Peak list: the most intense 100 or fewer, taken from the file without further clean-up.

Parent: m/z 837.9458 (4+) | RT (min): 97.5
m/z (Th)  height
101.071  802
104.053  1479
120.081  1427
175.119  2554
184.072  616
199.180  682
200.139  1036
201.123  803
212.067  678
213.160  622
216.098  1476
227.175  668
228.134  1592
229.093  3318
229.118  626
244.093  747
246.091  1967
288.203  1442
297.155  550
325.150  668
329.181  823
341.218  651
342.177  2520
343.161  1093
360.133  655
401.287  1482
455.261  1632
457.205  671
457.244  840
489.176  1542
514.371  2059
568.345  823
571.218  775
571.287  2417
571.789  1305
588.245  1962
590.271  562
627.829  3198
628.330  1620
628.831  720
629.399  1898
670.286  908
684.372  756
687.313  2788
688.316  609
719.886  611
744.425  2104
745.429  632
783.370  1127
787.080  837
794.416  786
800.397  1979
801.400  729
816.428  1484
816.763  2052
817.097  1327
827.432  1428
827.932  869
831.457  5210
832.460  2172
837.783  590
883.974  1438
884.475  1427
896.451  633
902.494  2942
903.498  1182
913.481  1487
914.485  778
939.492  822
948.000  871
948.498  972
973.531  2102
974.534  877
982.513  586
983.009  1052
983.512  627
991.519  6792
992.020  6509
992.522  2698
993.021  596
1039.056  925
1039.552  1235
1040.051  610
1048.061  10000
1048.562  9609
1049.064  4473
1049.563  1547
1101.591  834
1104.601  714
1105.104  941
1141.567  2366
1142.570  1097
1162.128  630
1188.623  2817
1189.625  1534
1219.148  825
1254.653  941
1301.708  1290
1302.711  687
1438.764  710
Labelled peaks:
- y_19++, 1048.061
- y_19++ iso1, 1048.562
- y_18++, 991.519
- y_18++ iso1, 992.020
- y_7+, 831.457
- y_19++ iso2, 1049.064
- int NN, 229.093
- y_8+, 902.494
- y_11+, 1188.623
- b_6+, 687.313
- y_18++ iso2, 992.522
- y_1+, 175.119
- int INN, 342.177
- b_10+, 1141.567
- y_7+ iso1, 832.460
- y_6+, 744.425
- y_9+, 973.531
- y_4+, 514.371
- b_7+, 800.397
- b_2+, 246.091
- b_5+, 588.245
- y_5+, 629.399
- int LINN, 455.261
- int IN, 228.134
- y_19++ iso3, 1049.563
- b_4+, 489.176
- y_11+ iso1, 1189.625
- b_8+, 913.481
- y_3+, 401.287
- imm(M), 104.053
- int SQ, 216.098
- y_2+, 288.203
- y_16++, 883.974
- y_15++, 827.432
- y_16++ iso1, 884.475
- y_12+, 1301.708
- y_19-H2O++ iso1, 1039.552
- y_8+ iso1, 903.498
- b_7-NH3+, 783.370
- b_10+ iso1, 1142.570
- int NEV, 343.161
- y_18-NH3++, 983.009
- int IN-CO, 200.139
- y_17++ iso1, 948.498
- y_20++ iso1, 1105.104
- b_11+, 1254.653
- y_19-H2O++, 1039.056
- b_6-NH3+, 670.286
- y_9+ iso1, 974.534
- y_17++, 948.000
- y_15++ iso1, 827.932
- int QINT, 457.244
- y_10+, 1101.591
- int ISQ, 329.181
- y_17-NH3++, 939.492
- int IS, 201.123
- imm(Q), 101.071
- b_8+ iso1, 914.485
- b_5-NH3+, 571.218
- int NE, 244.093
- b_7+ iso1, 801.400
- y_20++, 1104.601
- y_13+, 1438.764
- y_12+ iso1, 1302.711
- int LI-CO, 199.180
- int NNEV, 457.205
- int LI, 227.175
- int NEV-H2O, 325.150
- b_3+, 360.133
- int LIN, 341.218
- b_8-NH3+, 896.451
- y_6+ iso1, 745.429
- y_18-NH3++ iso1, 983.512
- int EV, 229.118
- int VL, 213.160
- y_13++, 719.886
- y_19-H2O++ iso2, 1040.051
- b_6+ iso1, 688.316
- y_18++ iso3, 993.021
- y_18-H2O++, 982.513
Possible identities:
1. MNNEVVLINNIISQINTHLSQAASDDIILR | 0.99
Theoretical neutral mass: 3347.7507 Da
Intensity explained: 86%
Protein: Transcriptional regulator CtsR (ctsR, P37568)
Position in protein: 76-105
Taxon: Bacillus subtilis
Precursor neutral mass: 3347.754 Da

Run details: The sample material stems from Bacillus subtilis subsp. subtilis str. 168. Sample conditions: strain: 168; material: cell debris (insoluble fraction); treatment: in-cell crosslinking with DSSO; fraction: SCX 3, SEC 6. The digesting enzyme was trypsin. For these measurements the instrument was Q Exactive HF.